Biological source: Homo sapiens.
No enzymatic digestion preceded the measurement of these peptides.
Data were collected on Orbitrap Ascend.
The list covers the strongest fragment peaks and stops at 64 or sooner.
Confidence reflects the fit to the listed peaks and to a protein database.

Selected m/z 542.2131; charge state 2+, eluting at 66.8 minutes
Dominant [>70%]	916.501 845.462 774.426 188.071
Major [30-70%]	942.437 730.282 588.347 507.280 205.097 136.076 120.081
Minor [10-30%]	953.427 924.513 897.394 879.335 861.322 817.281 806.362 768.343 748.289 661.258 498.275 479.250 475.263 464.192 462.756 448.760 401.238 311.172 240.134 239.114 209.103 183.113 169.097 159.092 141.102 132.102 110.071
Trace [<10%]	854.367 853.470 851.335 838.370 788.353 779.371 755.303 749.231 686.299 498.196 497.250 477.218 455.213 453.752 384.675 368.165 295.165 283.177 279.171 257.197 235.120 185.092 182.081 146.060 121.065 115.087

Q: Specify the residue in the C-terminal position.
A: W = tryptophan.

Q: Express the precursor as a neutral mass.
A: 1082.412 Da, where the mass equals 2 times (m/z − 1.00728).

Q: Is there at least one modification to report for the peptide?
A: No modification to report.

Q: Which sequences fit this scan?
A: AHSSDYSMW - 99%

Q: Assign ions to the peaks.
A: imm(H) (110.071), imm(Y) (136.076), imm(W) (159.092), y1+ (205.097), b2+ (209.103), b5+ (498.196), b6+ (661.258), b7-H2O+ (730.282), b7+ (748.289), a8+ (851.335), b8-H2O+ (861.322), b8+ (879.335)
Probably co-isolated: APAAWLRSAAA (2+, m/z 542.80): b2+ (169.097), b3+ (240.134), b4+ (311.172), y5+ (475.263), b5+ (497.250), y6+ (588.347), y7+ (774.426), y8+ (845.462), b8+ (853.470), y9+ (916.501)